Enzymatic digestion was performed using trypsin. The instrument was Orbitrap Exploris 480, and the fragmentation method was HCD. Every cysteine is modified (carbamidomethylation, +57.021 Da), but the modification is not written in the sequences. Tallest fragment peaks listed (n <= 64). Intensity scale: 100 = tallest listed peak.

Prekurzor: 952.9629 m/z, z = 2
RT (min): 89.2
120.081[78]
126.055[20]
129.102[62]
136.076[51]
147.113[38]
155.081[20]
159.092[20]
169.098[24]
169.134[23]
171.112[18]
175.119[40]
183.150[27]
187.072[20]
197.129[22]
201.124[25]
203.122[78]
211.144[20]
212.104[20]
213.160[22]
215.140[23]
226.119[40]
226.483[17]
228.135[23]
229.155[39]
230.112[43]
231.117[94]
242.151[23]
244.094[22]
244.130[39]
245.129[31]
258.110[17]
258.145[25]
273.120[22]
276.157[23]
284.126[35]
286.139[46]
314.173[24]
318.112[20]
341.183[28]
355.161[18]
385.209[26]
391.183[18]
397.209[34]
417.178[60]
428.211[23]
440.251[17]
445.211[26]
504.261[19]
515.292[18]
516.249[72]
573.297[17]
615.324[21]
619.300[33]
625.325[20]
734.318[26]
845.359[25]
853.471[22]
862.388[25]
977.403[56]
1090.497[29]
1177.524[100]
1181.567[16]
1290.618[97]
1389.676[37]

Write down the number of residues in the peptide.
The peptide has 17 residues.

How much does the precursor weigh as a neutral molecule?
It is 1903.911 Da, since (m/z − 1.00728) × 2 gives that value.

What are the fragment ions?
129.102 → y(1)-H2O+
147.113 → y(1)+
203.122 → a(2)+
231.117 → b(2)+
258.145 → y(2)-H2O+
276.157 → y(2)+
286.139 → internal VDA
314.173 → internal VVD
385.209 → internal VVDA
391.183 → y(3)+
445.211 → b(4)+
504.261 → y(4)+
516.249 → b(5)+
615.324 → b(6)+
619.300 → y(5)+
734.318 → y(6)+
845.359 → y(7)-NH3+
862.388 → y(7)+
977.403 → y(8)+
1090.497 → y(9)+
1177.524 → y(10)+
1290.618 → y(11)+
1389.676 → y(12)+

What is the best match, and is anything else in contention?
MVVDAVLSLDQDDLDEK
Posterior probability: 99%